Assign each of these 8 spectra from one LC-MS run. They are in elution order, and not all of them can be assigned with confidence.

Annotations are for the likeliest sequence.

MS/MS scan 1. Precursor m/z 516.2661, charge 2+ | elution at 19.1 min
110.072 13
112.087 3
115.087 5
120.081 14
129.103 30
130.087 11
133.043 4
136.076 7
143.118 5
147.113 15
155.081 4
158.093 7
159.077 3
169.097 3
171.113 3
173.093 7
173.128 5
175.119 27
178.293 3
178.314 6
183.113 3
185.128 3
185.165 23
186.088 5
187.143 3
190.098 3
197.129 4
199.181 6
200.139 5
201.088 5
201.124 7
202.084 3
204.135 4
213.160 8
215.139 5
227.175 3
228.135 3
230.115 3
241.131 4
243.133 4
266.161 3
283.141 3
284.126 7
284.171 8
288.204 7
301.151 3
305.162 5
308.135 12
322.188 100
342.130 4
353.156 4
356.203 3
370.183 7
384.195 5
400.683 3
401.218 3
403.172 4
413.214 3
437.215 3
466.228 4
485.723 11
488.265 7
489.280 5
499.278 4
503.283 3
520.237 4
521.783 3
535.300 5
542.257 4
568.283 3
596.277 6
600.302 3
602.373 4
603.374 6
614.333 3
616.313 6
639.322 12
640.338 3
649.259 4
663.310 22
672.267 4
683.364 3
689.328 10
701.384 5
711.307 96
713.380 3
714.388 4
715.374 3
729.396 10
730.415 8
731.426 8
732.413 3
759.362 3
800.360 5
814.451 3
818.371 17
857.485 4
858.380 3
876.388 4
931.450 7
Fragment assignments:
- 147.113: y1
- 284.171: y2
- 413.214: y3
- 542.257: y4
- 689.328: y5
- 818.371: y6
- 931.450: y7
- 466.228: y7^2
- 213.160: b2
- 129.103: y1-H2O
- 130.087: y1-NH3
- 266.161: y2-H2O
- 800.360: y6-H2O
- 400.683: y6-H2O^2
- 600.302: b5-H2O
- 185.165: a2
- 110.072: imm. H
- 120.081: imm. F
Peptide call: VLEFEEHK selected as M+1
Estimated confidence: 99%
Mods: none; Observed mass: 1030.518 Da (M+1 peak)

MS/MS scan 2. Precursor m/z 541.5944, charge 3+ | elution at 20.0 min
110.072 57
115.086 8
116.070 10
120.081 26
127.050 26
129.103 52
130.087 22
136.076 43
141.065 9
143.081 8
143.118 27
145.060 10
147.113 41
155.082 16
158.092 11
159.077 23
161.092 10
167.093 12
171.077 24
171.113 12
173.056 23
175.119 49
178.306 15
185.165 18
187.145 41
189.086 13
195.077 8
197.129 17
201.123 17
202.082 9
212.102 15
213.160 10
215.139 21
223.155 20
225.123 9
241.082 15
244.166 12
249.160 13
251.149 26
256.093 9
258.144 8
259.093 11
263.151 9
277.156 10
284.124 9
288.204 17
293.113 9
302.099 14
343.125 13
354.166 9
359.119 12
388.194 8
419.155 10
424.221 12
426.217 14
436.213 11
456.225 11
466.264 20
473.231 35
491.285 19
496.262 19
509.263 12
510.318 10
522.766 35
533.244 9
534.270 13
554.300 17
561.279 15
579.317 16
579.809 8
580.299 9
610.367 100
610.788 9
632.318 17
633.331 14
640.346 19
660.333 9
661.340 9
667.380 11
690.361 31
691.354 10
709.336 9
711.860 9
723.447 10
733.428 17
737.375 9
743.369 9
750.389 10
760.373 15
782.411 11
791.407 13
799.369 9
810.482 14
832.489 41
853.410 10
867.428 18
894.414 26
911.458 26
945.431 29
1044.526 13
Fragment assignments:
- 147.113: y1
- 424.221: y3
- 561.279: y4
- 632.318: y5
- 760.373: y6
- 473.231: y8^2
- 1044.526: y9
- 522.766: y9^2
- 173.056: b2
- 302.099: b3
- 129.103: y1-H2O
- 130.087: y1-NH3
- 145.060: a2
- 110.072: imm. H
- 136.076: imm. Y
Peptide call: GDEYIVGQQAHNYK selected as M+1
Estimated confidence: 99%
Mods: none; Observed mass: 1621.761 Da (M+1 peak)

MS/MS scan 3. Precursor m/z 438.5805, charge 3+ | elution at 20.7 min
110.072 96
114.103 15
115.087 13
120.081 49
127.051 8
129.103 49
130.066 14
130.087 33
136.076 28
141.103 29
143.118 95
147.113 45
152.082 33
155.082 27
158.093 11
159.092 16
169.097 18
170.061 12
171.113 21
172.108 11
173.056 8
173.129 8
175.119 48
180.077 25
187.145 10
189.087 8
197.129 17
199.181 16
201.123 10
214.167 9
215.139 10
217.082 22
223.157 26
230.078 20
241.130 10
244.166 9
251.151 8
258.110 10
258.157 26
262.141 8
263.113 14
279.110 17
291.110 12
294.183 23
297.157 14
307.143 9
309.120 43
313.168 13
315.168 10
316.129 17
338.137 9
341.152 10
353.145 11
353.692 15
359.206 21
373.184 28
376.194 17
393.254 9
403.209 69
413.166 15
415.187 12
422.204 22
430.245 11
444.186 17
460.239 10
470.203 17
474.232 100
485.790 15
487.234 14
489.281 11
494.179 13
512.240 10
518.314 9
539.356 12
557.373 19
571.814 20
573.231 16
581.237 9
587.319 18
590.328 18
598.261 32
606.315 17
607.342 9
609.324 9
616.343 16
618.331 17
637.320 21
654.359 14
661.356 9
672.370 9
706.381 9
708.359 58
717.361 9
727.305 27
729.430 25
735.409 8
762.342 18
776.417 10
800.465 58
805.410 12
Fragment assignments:
- 147.113: y1
- 262.141: y2
- 460.239: y4
- 616.343: y5
- 729.430: y6
- 800.465: y7
- 485.790: y9^2
- 571.814: y11^2
- 171.113: b2
- 129.103: y1-H2O
- 130.087: y1-NH3
- 143.118: a2
Peptide call: AVGDGLAIRPTDK selected as M+1
Estimated confidence: 99%
Mods: none; Observed mass: 1312.720 Da (M+1 peak)

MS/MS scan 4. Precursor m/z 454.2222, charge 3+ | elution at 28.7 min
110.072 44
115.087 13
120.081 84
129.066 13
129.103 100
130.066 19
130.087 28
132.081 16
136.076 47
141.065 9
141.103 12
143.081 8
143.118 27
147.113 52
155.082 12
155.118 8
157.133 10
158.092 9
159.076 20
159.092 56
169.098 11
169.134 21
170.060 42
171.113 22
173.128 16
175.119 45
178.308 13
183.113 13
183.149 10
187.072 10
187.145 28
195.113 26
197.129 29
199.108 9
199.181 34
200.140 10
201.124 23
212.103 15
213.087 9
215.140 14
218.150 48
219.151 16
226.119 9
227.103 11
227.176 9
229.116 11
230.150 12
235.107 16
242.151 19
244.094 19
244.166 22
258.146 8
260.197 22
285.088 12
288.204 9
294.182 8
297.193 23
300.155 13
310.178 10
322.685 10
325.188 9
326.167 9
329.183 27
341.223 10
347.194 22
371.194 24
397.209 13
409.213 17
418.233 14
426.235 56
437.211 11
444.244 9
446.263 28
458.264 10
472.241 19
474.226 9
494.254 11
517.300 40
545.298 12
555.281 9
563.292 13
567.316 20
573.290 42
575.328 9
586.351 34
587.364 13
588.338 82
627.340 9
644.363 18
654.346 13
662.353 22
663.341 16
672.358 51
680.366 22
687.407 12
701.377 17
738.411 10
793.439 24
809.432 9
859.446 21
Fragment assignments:
- 147.113: y1
- 244.166: y2
- 586.351: y4
- 701.377: y5
- 859.446: y7
- 494.254: y9^2
- 129.103: y1-H2O
- 130.087: y1-NH3
- 159.092: imm. W
Peptide call: WDAGAGTDWRPK selected as M+1
Estimated confidence: 85%
Mods: none; Observed mass: 1359.645 Da (M+1 peak)

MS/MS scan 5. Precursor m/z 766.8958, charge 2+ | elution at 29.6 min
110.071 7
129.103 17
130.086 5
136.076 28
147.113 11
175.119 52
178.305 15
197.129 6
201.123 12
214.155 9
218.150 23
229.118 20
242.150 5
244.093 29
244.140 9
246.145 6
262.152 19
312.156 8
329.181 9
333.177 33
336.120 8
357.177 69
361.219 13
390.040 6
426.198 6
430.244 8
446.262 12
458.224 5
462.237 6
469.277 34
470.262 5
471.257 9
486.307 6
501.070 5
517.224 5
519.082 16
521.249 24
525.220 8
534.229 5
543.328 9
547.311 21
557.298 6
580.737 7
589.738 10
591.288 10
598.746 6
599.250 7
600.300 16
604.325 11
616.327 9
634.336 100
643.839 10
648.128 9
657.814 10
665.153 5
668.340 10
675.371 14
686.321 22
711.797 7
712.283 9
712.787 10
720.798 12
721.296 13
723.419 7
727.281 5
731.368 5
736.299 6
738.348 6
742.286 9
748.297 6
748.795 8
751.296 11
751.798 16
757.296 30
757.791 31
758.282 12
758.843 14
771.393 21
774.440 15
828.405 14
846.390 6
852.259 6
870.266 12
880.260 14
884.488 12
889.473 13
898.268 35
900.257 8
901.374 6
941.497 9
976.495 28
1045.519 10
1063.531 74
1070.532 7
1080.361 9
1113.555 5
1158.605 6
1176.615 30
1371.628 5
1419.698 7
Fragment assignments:
- 147.113: y1
- 218.150: y2
- 333.177: y3
- 446.262: y4
- 547.311: y5
- 675.371: y6
- 774.440: y7
- 889.473: y8
- 976.495: y9
- 1063.531: y10
- 1176.615: y11
- 1419.698: y13
- 229.118: b2
- 357.177: b3
- 470.262: b4
- 557.298: b5
- 129.103: y1-H2O
- 130.086: y1-NH3
- 1045.519: y10-H2O
- 1158.605: y11-H2O
- 643.839: y12-H2O^2
- 201.123: a2
- 329.181: a3
- 458.224: int. QTLN[+0.9840]
Peptide call: IDQLSSDVQTLN[+0.9840]AK
Estimated confidence: 99%
Mods: deamidation on N12; Observed mass: 1531.777 Da

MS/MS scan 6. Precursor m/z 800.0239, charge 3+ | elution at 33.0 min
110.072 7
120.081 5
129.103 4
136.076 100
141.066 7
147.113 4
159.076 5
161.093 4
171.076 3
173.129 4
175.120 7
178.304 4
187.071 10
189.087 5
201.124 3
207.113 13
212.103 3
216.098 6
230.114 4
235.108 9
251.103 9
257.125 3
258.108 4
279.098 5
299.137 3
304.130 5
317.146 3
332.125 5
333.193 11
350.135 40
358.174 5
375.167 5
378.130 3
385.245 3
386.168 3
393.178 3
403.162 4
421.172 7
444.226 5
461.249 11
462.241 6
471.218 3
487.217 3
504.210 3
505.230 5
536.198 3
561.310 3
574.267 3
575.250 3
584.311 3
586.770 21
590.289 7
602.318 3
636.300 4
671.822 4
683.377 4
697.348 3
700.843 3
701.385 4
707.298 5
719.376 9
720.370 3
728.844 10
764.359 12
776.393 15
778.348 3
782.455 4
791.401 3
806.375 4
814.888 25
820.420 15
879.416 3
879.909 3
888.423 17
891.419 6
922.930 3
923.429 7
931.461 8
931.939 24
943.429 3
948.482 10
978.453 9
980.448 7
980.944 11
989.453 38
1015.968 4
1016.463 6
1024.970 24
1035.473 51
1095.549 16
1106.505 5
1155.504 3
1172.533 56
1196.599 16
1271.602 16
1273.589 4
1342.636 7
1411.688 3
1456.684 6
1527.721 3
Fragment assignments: -
Peptide call: not identified
Observed mass: 2397.050 Da

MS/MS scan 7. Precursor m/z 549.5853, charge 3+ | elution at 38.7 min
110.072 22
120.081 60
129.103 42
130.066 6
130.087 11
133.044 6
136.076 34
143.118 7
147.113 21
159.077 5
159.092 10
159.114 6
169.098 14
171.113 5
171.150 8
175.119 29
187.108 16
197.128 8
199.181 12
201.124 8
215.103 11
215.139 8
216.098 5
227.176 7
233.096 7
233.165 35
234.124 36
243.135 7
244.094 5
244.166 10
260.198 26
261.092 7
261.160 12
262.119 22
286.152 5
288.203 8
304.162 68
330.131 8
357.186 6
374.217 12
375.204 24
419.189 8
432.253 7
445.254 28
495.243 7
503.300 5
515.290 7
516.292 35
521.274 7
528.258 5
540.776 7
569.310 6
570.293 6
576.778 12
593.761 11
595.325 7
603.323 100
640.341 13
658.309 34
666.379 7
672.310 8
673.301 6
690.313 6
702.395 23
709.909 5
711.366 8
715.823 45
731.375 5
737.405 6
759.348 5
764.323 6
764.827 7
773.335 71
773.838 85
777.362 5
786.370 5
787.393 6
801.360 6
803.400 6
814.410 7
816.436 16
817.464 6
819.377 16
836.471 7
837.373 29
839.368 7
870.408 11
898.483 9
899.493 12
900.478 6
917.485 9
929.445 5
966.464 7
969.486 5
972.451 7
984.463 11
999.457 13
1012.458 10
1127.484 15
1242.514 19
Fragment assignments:
- 175.119: y1
- 304.162: y2
- 419.189: y3
- 690.313: y5
- 803.400: y6
- 495.243: y7^2
- 576.778: y8^2
- 658.309: y9^2
- 715.823: y10^2
- 773.335: y11^2
- 215.103: b2
- 330.131: b3
- 286.152: y2-H2O
- 672.310: y5-H2O
- 786.370: y6-NH3
- 972.451: y7-NH3
- 764.827: y11-NH3^2
- 187.108: a2
- 136.076: imm. Y
- 159.092: imm. W
- 773.838: y11^2 13C
Peptide call: VDDYYWLRDDER selected as M+2
Estimated confidence: 99%
Mods: none; Observed mass: 1645.734 Da (M+2 peak)

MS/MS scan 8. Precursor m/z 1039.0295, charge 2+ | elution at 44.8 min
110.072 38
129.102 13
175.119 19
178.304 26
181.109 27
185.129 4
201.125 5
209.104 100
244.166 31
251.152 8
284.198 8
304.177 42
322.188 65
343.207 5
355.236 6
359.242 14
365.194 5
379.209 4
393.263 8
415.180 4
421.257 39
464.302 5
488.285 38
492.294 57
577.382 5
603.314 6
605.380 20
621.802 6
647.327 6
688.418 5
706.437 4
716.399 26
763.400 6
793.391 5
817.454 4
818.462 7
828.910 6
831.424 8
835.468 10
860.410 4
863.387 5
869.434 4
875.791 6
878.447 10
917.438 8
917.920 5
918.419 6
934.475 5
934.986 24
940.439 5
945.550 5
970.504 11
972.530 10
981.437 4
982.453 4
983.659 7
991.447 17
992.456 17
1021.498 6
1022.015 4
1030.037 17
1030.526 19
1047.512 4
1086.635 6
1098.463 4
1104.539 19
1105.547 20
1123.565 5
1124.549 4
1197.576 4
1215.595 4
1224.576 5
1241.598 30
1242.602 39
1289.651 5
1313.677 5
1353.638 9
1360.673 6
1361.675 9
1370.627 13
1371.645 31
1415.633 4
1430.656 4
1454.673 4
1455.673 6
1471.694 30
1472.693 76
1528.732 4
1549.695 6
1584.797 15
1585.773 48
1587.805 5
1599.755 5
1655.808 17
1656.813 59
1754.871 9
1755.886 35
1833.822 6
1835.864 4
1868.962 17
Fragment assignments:
- 175.119: y1
- 359.242: y3
- 488.285: y4
- 603.314: y5
- 716.399: y6
- 831.424: y7
- 991.447: y8
- 1104.539: y9
- 1241.598: y10
- 1370.627: y11
- 1471.694: y12
- 1655.808: y14
- 1754.871: y15
- 934.475: y16^2
- 209.104: b2
- 322.188: b3
- 421.257: b4
- 492.294: b5
- 605.380: b6
- 706.437: b7
- 835.468: b8
- 972.530: b9
- 1360.673: b12
- 1224.576: y10-NH3
- 1454.673: y12-NH3
- 869.434: y15-NH3^2
- 304.177: b3-H2O
- 688.418: b7-H2O
- 817.454: b8-H2O
- 181.109: a2
- 393.263: a4
- 464.302: a5
- 577.382: a6
- 185.129: int. AI
- 251.152: int. HI
- 284.198: int. AIV
- 355.236: int. AIVA
- 110.072: imm. H
- 818.462: b8-H2O 13C
- 992.456: y8 13C
- 1105.547: y9 13C
- 1242.602: y10 13C
- 1361.675: b12 13C
- 1455.673: y12-NH3 13C
- 1472.693: y12 13C
- 1656.813: y14 13C
- 1755.886: y15 13C
Peptide call: HAIVAITEHIC[+57.0215]DIDELAR selected as M+1
Estimated confidence: 99%
Mods: carbamidomethylation on C11; Observed mass: 2076.044 Da (M+1 peak)

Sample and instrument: Proteins were digested with trypsin. MS2 spectra: HCD, acquired on Orbitrap Fusion Lumos.